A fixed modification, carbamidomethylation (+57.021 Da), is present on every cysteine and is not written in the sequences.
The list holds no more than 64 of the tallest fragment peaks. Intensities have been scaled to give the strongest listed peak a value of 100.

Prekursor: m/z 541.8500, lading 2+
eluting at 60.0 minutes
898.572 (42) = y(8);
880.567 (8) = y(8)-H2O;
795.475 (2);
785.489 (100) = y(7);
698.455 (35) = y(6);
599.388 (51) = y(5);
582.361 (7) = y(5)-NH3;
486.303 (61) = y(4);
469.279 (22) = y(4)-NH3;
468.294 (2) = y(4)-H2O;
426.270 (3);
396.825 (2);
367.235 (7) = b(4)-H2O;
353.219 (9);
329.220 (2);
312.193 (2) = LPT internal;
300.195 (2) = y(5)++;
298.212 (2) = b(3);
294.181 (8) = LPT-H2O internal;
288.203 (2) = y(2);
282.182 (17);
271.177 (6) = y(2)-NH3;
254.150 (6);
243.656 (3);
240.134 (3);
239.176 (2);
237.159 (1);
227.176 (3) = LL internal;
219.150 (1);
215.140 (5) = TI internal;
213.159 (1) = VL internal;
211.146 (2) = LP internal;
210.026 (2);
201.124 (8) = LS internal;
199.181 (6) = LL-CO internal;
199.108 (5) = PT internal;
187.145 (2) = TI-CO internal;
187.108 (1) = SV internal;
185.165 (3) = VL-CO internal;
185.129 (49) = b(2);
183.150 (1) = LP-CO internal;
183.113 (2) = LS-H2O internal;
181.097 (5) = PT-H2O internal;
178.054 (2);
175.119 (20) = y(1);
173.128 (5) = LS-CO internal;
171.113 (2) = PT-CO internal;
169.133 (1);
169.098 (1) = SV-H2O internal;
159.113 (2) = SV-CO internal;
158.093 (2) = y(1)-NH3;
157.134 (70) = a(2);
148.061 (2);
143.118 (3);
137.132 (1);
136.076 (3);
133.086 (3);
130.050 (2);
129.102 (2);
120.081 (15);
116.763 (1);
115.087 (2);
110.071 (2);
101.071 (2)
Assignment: ALLSVLPTIR - 99%
Elemental formula: C50H91N13O13 | Theoretical neutral mass: 1081.6859 Da | Explained intensity: 86% | Species: Mus musculus | Precursor neutral mass: 1081.685 Da | Order not fixed by the main ion series: A1-L2, P7-T8

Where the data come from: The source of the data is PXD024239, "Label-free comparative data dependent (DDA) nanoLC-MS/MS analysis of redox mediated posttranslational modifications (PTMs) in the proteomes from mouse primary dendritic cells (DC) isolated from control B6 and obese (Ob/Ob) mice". Organism: Mus musculus. Proteins were proteolysed with trypsin. Acquired on Q Exactive HF.